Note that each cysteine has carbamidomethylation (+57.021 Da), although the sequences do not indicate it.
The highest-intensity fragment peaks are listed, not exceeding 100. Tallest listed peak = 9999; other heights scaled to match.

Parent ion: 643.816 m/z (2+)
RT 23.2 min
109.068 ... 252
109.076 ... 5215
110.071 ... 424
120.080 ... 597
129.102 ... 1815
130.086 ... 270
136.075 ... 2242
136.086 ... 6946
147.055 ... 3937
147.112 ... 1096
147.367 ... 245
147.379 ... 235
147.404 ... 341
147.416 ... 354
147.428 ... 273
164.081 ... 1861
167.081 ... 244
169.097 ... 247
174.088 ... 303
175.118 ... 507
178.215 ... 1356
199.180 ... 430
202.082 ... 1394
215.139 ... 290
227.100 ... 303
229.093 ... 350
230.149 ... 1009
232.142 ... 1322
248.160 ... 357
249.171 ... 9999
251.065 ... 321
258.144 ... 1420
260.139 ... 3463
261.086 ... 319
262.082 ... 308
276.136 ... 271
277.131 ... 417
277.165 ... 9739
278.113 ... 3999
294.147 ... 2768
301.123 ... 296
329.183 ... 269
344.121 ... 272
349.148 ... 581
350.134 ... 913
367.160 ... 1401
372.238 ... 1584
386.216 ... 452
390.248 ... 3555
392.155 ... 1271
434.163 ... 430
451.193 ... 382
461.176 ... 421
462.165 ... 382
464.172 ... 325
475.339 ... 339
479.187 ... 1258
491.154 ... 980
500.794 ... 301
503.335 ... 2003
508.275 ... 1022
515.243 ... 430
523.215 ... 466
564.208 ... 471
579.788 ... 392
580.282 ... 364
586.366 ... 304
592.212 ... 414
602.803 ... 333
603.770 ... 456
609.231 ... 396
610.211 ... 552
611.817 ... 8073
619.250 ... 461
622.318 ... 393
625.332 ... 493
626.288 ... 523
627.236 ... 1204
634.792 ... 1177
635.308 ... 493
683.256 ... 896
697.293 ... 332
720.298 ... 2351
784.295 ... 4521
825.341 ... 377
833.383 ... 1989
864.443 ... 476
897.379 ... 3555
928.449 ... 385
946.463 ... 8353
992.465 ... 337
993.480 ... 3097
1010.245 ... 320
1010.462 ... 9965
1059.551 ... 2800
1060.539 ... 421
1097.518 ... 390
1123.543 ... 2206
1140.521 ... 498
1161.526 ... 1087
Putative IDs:
#1 [Delta:H(2)C(2)]-HIIITCNDM[Oxidation]K	fair
Fragment annotation: 110.07 -> imm H, 129.10 -> y1-18, 130.09 -> y1-17, 136.09 -> a1, 147.11 -> y1, 164.08 -> b1, 215.14 -> int. IT, 230.15 -> y2-64, 249.17 -> a2, 262.08 -> int. TC, 276.14 -> y2-18, 277.17 -> b2, 294.15 -> y2, 372.24 -> b3-18, 390.25 -> b3, 475.34 -> a4, 491.15 -> int. TCND, 503.34 -> b4, 523.22 -> y4, 586.37 -> b5-18, 611.82 -> parent-64^2+, 619.25 -> y5-64, 635.31 -> parent-17^2+, 683.26 -> y5, 720.30 -> y6-64, 784.30 -> y6, 833.38 -> y7-64, 897.38 -> y7, 946.46 -> y8-64, 992.47 -> y8-18, 993.48 -> b8, 1010.46 -> y8, 1059.55 -> y9-64, 1060.54 -> y9-64 M+1, 1123.54 -> y9, 1140.52 -> b9

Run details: Conditions of this sample: run type: standard; material: synthetic tryptic peptide pool. Fragmentation by HCD; spectra measured on Orbitrap Fusion ETD. Source: synthetic peptides.